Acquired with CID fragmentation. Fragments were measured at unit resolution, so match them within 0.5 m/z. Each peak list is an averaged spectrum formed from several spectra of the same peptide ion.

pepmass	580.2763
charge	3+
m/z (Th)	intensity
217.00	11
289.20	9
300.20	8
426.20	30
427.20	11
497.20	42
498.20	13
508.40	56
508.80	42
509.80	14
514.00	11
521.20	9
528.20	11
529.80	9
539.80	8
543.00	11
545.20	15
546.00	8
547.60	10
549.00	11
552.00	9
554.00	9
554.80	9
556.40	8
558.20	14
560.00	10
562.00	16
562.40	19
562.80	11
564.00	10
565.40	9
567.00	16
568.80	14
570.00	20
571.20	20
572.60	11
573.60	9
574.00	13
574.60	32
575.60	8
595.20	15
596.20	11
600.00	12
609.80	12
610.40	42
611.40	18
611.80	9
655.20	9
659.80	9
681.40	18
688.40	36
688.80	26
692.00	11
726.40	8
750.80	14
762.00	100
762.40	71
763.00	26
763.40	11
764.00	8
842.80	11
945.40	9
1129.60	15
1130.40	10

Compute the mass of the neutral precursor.
Result 1737.807 Da; calc: (m/z − 1.00728) × 3.

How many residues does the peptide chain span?
15 residues long.

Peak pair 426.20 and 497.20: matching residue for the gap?
The difference is 71.00, which corresponds to alanine (A), residue mass 71.04.

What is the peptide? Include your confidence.
SEFGEHEEIALAHNR
Confidence: high
Not ruled out: -

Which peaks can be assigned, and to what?
289.20  y2 +NR
426.20  y3 +H
497.20  y4 +A
610.40  y5 +L
681.40  y6 +A
659.80  y11²⁺
688.40  y12²⁺ +G
762.00  y13²⁺ +F
508.40  y13³⁺
217.00  b2 +SE
945.40  b8
529.80  b9²⁺ +I
1129.60  b10 +A
565.40  b10²⁺
556.40  b10-H2O²⁺
574.60  p-H2O³⁺
427.20  y3 13C
498.20  y4 13C
611.40  y5 13C
1130.40  b10 13C

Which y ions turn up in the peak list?
y2, y3, y4, y5, y6, y11, y12 and y13.

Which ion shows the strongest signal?
That's y13²⁺ at m/z 762.00, in other words the last 13 residues (FGEHEEIALAHNR), charge 2+.